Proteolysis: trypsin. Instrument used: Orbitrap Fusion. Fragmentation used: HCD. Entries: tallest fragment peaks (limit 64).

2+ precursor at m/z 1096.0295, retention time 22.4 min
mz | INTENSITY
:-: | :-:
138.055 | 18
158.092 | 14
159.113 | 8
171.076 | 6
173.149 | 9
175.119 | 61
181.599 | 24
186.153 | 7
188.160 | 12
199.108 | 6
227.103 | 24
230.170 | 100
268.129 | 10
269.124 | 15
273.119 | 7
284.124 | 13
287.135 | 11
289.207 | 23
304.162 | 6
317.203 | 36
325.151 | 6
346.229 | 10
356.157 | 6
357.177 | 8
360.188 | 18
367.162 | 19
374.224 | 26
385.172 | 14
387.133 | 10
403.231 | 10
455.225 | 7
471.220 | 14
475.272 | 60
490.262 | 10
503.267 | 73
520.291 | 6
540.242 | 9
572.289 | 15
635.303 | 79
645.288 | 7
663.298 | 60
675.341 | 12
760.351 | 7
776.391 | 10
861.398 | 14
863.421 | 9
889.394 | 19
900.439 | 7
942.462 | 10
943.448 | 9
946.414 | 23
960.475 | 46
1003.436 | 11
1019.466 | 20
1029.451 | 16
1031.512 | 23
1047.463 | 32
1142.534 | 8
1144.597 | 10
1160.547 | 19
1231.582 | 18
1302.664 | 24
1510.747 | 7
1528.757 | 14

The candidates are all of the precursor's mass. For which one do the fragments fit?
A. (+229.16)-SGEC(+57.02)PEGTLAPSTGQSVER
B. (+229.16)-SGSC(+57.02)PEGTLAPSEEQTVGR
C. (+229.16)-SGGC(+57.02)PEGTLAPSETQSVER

Best fit: A

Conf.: near certain, 99%
Peaks accounted for: 175.119 y(1); 304.162 y(2); 403.231 y(3); 490.262 y(4); 675.341 y(6); 776.391 y(7); 863.421 y(8); 960.475 y(9); 1031.512 y(10); 1144.597 y(11); 1302.664 y(13); 1528.757 y(15); 317.203 b(1); 374.224 b(2); 503.267 b(3); 663.298 b(4); 760.351 b(5); 889.394 b(6); 946.414 b(7); 1047.463 b(8); 1160.547 b(9); 1231.582 b(10); 158.092 y(1)-NH3; 287.135 y(2)-NH3; 942.462 y(9)-H2O; 943.448 y(9)-NH3; 1510.747 y(15)-H2O; 645.288 b(4)-H2O; 1029.451 b(8)-H2O; 1142.534 b(9)-H2O; 289.207 a(1); 346.229 a(2); 475.272 a(3); 635.303 a(4); 861.398 a(6); 1019.466 a(8); 199.108 int PE-CO; 227.103 int PE; 273.119 int GQS; 284.124 int PEG; 357.177 int APST; 385.172 int PEGT; 387.133 int EC(+57.02)P; 471.220 int PSTGQ; 230.170 cleaved tag